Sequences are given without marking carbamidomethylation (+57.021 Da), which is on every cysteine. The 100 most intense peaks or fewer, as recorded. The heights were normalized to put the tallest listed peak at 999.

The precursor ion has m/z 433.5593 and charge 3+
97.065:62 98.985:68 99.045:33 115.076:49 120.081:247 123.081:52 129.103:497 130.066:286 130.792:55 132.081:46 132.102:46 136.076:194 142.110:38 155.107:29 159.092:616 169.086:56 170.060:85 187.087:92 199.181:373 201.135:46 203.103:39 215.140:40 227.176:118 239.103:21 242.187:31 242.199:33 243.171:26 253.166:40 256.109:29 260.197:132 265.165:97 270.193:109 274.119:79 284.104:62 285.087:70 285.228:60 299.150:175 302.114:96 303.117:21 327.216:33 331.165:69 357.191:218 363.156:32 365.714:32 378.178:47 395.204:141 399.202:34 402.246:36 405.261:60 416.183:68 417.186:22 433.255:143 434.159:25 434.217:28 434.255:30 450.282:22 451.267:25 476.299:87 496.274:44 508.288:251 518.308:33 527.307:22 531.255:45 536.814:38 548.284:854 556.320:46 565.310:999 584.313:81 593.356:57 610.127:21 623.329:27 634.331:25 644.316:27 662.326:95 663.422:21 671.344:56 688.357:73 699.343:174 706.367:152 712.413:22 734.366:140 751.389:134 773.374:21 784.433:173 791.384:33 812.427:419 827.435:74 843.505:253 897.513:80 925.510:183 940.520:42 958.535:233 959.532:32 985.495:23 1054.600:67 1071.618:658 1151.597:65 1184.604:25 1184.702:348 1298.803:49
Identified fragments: {"136.08": "Imm-Y", "159.09": "Imm-W", "239.10": "y(2)", "242.20": "a(2)", "253.17": "b(2)-NH3", "270.19": "b(2)", "327.22": "internal GLR", "357.19": "internal WGL", "378.18": "y(3)-NH3", "395.20": "y(3)", "405.26": "a(3)", "508.29": "y(4)", "531.26": "b(4)-NH3", "548.28": "b(4)", "565.31": "y(5)", "706.37": "a(5)", "734.37": "b(5)", "751.39": "y(6)", "773.37": "b(6)-H2O", "791.38": "b(6)"}
Top hit: RLYDWGLRGY - high, 99%
Elemental formula: C61H87N17O15; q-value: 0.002; Protein: MICOS complex subunit MIC26 (APOO, Q9BUR5); Protein positions: 165-174; Protein's organism: Homo sapiens; Observed mass: 1297.656 Da; Stretches of unproven order: R1-L2, Y3-D4, G9-Y10

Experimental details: The sample material stems from Homo sapiens. Experimental condition: strain: Fibro-iPSC; material: cells; treatment: interferon gamma; dose: 40 ng/mL; time: 72 hours; extract: MHC class I immunoprecipitation (W6/32). These are peptides measured without any protease digest. For these measurements the instrument was Q Exactive HF.